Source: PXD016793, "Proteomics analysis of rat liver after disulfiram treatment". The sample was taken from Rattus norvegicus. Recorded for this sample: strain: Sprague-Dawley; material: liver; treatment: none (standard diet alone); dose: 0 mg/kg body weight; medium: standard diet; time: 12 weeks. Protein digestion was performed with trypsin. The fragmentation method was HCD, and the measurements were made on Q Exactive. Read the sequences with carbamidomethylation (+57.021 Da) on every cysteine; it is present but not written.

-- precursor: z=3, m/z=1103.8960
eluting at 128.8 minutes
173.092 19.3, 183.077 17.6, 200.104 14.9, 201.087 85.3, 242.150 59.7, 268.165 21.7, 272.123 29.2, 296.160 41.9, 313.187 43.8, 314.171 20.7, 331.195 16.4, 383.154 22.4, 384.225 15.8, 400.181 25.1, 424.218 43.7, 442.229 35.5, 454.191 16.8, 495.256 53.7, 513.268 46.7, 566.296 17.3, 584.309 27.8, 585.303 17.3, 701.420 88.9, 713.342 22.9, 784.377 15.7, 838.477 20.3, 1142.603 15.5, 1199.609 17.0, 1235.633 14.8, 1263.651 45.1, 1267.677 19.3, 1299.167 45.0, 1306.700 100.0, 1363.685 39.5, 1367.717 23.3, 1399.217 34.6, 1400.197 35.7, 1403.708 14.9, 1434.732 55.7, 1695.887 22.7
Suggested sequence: EALQAAEAGADLVM[Oxidation]LDNFKPEELHPTAATLK 0.90
Formula: C145H233N37O49S
Theoretical neutral mass: 3308.6599 Da
Backbone bonds with an ion: 12 of 30
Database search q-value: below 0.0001
Protein's organism: Rattus norvegicus
Stretches of unproven order: E1-A2, G9-A10, D11-D16, N17-K19, P20-L23, P25-K31
What each peak is:
173.092 19.3 a2, 183.077 17.6 b2-H2O, 200.104 14.9 int(QA), 201.087 85.3 b2, 242.150 59.7 int(LQ), 268.165 21.7 unassigned, 272.123 29.2 int(AAE), 296.160 41.9 b3-H2O, 313.187 43.8 int(ALQ), 314.171 20.7 b3, 331.195 16.4 unassigned, 383.154 22.4 unassigned, 384.225 15.8 int(ALQA), 400.181 25.1 int(QAAE), 424.218 43.7 b4-H2O, 442.229 35.5 b4, 454.191 16.8 unassigned, 495.256 53.7 b5-H2O, 513.268 46.7 b5, 566.296 17.3 b6-H2O, 584.309 27.8 b6, 585.303 17.3 unassigned, 701.420 88.9 y7, 713.342 22.9 b7, 784.377 15.7 b8, 838.477 20.3 y8, 1142.603 15.5 unassigned, 1199.609 17.0 y21++, 1235.633 14.8 unassigned, 1263.651 45.1 y23++, 1267.677 19.3 unassigned, 1299.167 45.0 y24++, 1306.700 100.0 y12, 1363.685 39.5 y25++, 1367.717 23.3 unassigned, 1399.217 34.6 y26++, 1400.197 35.7 unassigned, 1403.708 14.9 unassigned, 1434.732 55.7 y27++, 1695.887 22.7 y15